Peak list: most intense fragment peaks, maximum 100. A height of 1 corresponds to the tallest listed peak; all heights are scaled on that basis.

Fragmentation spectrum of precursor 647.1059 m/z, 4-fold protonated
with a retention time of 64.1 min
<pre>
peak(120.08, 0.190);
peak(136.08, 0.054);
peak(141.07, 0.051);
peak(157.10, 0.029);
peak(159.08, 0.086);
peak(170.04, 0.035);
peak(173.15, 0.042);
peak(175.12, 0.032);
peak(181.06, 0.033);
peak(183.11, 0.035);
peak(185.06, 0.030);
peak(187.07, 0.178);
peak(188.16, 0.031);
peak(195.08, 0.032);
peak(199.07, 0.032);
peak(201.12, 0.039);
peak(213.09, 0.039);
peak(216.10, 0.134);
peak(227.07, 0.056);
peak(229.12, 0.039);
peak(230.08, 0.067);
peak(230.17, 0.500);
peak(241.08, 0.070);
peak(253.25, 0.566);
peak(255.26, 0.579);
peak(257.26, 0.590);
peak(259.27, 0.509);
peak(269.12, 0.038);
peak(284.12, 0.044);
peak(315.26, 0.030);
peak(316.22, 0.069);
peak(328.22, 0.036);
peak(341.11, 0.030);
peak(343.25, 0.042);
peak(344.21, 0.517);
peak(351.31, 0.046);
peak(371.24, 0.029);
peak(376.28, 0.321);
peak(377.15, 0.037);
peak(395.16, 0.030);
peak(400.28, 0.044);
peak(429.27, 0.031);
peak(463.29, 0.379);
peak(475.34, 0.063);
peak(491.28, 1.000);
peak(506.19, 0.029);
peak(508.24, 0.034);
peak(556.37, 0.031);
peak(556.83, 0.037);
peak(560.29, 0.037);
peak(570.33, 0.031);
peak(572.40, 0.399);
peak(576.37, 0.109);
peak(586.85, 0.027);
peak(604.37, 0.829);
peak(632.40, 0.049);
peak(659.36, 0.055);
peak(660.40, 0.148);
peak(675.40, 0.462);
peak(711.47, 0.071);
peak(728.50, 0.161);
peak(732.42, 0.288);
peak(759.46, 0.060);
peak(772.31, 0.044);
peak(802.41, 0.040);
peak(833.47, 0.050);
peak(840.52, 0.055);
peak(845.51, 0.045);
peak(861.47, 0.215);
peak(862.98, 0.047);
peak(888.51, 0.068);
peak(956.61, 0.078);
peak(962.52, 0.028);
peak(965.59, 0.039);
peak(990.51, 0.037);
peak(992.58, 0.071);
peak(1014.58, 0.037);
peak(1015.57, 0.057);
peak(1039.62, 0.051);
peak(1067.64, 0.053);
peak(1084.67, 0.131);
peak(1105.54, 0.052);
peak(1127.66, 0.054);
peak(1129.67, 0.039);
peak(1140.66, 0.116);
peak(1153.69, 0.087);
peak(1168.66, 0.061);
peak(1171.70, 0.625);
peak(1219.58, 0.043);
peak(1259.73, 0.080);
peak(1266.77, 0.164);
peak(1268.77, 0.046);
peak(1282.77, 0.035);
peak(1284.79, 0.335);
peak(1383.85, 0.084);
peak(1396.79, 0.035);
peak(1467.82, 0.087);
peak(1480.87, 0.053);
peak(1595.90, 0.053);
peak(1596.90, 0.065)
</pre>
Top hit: [+229.1629]-NFLAGEEDN[-17.0265]VISQVERPVK[+229.1629]
Match probability: 70%
Other possibilities: -
Assignments:
* 120.08 = imm. F
* 159.08 = int(GE-CO)
* 183.11 = int(IS-H2O)
* 187.07 = int(GE)
* 201.12 = int(IS)
* 216.10 = int(SQ)
* 229.12 = int(VE)
* 230.17 = whole tag
* 316.22 = a1
* 344.21 = b1
* 376.28 = y1
* 429.27 = y5++
* 463.29 = a2
* 475.34 = y2
* 491.28 = b2
* 572.40 = y3
* 576.37 = a3
* 604.37 = b3
* 675.40 = b4
* 711.47 = y4-NH3
* 728.50 = y4
* 732.42 = b5
* 833.47 = a6
* 840.52 = y5-NH3
* 861.47 = b6
* 862.98 = y13++
* 956.61 = y6
* 962.52 = a7
* 990.51 = b7
* 1067.64 = y7-NH3
* 1084.67 = y7
* 1105.54 = b8
* 1153.69 = y8-H2O
* 1171.70 = y8
* 1266.77 = y9-H2O
* 1284.79 = y9
* 1383.85 = y10
* 1480.87 = y11
* 1595.90 = y12
* 1596.90 = y12 isotope

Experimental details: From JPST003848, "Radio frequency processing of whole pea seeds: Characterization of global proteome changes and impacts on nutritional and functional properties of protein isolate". Origin (species): Lathyrus oleraceus subsp. oleraceus. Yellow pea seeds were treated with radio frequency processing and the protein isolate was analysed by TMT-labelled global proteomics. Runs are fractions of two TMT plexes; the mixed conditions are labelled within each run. The sample: material: seed protein isolate. The peptides come from proteins digested with trypsin. Tandem mass spectra were obtained on Q Exactive.